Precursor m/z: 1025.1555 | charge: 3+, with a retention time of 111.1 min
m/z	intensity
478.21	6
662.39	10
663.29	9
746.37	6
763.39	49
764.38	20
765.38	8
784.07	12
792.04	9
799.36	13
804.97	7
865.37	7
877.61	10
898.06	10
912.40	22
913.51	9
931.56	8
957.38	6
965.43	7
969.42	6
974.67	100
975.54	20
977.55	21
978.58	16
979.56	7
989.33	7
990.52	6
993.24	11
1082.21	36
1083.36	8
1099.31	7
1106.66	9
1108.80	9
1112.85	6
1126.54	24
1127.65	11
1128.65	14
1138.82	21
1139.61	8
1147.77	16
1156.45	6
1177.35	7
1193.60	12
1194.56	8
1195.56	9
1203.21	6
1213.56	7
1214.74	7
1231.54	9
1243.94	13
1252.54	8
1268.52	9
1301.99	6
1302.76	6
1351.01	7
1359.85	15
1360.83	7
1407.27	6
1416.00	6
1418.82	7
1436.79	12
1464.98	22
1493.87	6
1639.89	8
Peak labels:
m/z 662.39: y6
m/z 763.39: y7
m/z 977.55: y9
m/z 1106.66: y10
m/z 1193.60: y11
m/z 792.04: y15²⁺
m/z 974.67: y18²⁺
m/z 799.36: b7
m/z 912.40: b8
m/z 1126.54: b10
m/z 1213.56: b11
m/z 965.43: y18-H2O²⁺
m/z 1195.56: b11-H2O
m/z 764.38: y7 13C
m/z 913.51: b8 13C
m/z 978.58: y9 13C
m/z 1127.65: b10 13C
Call: DQLDVDLLDVSDYFGGQSETITSNSQVK, probability 99%
Formula: C131H205N33O52 | Monoisotopic mass: 3072.4411 Da | Precursor error: +1.1 ppm | Share of listed intensity explained: 43% | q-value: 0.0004 | Protein: Uncharacterized protein (mhp493, Q600G2) | Residues: 321-348 | Neutral mass: 3072.445 Da | Order not shown by the fragments: D1-L7, D9-V10, D12-Y13, F14-Q17, T20-I21, S23-K28

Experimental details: The study covers Mesomycoplasma hyopneumoniae 232 and Mycoplasma feriruminatoris. Experimental condition: strain: 232; material: cells; medium: Hayflick medium without glucose with 0.5% sodium pyruvate; time: 48 h growth. Digestion protease: trypsin. Which instrument and fragmentation? LTQ Orbitrap Velos and CID. Expect fragment mass errors of up to 0.5 m/z.